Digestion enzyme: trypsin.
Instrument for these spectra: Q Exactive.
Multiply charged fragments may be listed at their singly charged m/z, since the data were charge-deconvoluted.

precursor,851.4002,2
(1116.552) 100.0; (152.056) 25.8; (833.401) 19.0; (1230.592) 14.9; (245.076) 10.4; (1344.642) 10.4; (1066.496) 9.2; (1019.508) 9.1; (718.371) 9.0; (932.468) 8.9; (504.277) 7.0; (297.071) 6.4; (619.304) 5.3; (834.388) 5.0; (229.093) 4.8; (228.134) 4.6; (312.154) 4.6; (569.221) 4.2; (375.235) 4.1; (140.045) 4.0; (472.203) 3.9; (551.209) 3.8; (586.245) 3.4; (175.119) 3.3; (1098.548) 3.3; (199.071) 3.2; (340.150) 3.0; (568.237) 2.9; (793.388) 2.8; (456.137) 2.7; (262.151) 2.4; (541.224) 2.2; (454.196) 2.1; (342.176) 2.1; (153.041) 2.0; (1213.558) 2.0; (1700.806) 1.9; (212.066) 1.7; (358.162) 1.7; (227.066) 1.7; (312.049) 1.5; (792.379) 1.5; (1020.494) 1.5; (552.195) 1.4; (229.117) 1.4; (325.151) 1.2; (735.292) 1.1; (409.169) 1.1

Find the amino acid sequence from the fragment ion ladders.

The precursor ion at m/z 851.4002 carries charge 2+, so its neutral mass is 1700.786 Da.

y series | from C-terminus | start H2O + H+ (19.018):
y1 175.119: +156.101 = R
y2 262.151: +87.032 = S
y3 375.235: +113.084 = L/I
y4 504.277: +129.042 = E
y5 619.304: +115.027 = D
y6 718.371: +99.067 = V
y7 833.401: +115.030 = D
y8 932.468: +99.067 = V
y9 1019.508: +87.040 = S
y10 1116.552: +97.044 = P
y11 1230.592: +114.040 = N
y12 1344.642: +114.050 = N
Whole peptide (MH+) minus the last y ion: 357.15 = a gap of unknown composition

b ladder, read from the N-terminal end, beginning with a proton (1.007):
b2 245.076: +244.069 = a gap consistent with D + E, or M(+15.99) + P
b3 358.162: +113.086 = L/I
b4 472.203: +114.041 = N
b5 586.245: +114.042 = N

From these steps alone: {244.069}LNNPSVDVDELSR. Any L could be I.

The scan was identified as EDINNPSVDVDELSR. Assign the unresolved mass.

244.069: ED, 244.070 by calculation
Calculated mass 1700.785 Da; observed 1700.786 Da.

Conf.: almost certain, 99%
Fragment assignments: 175.119 is y1 | 227.066 is b2-H2O | 228.134 is int IN | 229.093 is int NN | 229.117 is int DI | 245.076 is b2 | 262.151 is y2 | 340.150 is b3-H2O | 342.176 is int INN | 358.162 is b3 | 375.235 is y3 | 454.196 is b4-H2O | 472.203 is b4 | 504.277 is y4 | 568.237 is b5-H2O | 569.221 is b5-NH3 | 586.245 is b5 | 619.304 is y5 | 718.371 is y6 | 833.401 is y7 | 932.468 is y8 | 1019.508 is y9 | 1098.548 is y10-H2O | 1116.552 is y10 | 1213.558 is y11-NH3 | 1230.592 is y11 | 1344.642 is y12